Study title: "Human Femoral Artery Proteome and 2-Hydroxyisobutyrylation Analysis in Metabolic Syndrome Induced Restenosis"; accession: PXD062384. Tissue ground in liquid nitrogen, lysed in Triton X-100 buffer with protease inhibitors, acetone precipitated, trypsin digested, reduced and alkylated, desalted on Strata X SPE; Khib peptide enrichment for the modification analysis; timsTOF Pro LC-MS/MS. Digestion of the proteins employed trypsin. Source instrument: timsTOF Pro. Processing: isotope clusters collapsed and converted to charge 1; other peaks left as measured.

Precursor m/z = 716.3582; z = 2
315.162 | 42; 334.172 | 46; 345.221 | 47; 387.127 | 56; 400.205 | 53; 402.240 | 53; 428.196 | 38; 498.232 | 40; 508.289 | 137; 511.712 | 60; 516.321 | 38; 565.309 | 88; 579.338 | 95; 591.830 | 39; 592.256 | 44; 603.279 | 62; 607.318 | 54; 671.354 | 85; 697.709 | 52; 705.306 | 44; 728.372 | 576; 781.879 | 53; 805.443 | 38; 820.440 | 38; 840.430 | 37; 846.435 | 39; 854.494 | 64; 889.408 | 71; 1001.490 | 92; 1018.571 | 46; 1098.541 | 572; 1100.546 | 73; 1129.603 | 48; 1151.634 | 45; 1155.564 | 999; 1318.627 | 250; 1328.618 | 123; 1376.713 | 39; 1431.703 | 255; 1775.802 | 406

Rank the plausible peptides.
{"LYGPLC(cam)GYYLGR": "very high, 99%"}

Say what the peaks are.
y3+ = 345.221, y4+ = 508.289, y5+ = 671.354, y6+ = 728.372, y8+ = 1001.490, y9+ = 1098.541, y10+ = 1155.564, y11+ = 1318.627, b3+ = 334.172, parent+ = 1431.703, internal GPLC(cam) = 428.196